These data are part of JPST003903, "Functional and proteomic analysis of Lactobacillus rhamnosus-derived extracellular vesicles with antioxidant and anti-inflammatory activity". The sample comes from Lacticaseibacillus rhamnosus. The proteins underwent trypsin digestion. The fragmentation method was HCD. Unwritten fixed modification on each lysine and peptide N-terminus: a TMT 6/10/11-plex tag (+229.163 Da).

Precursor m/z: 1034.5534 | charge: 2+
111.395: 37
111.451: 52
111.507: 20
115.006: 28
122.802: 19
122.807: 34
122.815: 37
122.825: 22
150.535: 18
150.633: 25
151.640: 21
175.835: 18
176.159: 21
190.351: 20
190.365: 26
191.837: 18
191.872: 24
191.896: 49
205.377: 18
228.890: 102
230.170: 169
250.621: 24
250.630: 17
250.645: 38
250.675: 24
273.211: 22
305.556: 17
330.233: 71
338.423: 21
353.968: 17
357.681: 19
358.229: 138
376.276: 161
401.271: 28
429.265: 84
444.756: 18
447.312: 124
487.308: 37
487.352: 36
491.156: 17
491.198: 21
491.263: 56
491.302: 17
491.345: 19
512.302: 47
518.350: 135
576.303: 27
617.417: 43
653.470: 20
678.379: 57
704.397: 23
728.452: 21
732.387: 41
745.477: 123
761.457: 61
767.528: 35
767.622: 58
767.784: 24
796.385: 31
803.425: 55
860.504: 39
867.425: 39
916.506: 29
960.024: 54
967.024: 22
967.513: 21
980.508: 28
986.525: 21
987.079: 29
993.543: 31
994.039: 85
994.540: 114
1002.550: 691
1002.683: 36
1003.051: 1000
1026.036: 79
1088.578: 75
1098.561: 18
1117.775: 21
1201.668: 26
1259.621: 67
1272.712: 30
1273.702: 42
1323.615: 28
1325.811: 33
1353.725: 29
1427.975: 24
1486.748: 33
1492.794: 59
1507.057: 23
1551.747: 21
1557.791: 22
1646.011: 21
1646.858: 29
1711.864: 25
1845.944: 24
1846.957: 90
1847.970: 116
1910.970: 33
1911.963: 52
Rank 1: QAM[Oxidation]GYALNNDQVAAK, almost certain, 99%
Modified residues: oxidation on M3; Chemical formula: C83[13C]8H148N22[15N]2O28S; Calculated mass: 2067.0825 Da; Intensity explained: 59%; Backbone bonds with an ion: 12 of 14; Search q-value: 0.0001; Residues whose order the peaks leave open: G4-Y5
Ion assignments: 230.170 (cleaved tag) | 330.233 (a1) | 358.229 (b1) | 376.276 (y1) | 401.271 (a2) | 429.265 (b2) | 447.312 (y2) | 512.302 (b3-CH4SO) | 518.350 (y3) | 576.303 (b3) | 617.417 (y4) | 728.452 (y5-NH3) | 732.387 (b5-CH4SO) | 745.477 (y5) | 796.385 (b5) | 803.425 (b6-CH4SO) | 860.504 (y6) | 867.425 (b6) | 916.506 (b7-CH4SO) | 980.508 (b7) | 1002.550 (parent-CH4SO++) | 1003.051 (parent-CH4SO++ iso1) | 1026.036 (parent-NH3++) | 1201.668 (y9) | 1259.621 (b10-CH4SO) | 1272.712 (y10) | 1323.615 (b10) | 1486.748 (b12-CH4SO) | 1492.794 (y12) | 1557.791 (b13-CH4SO)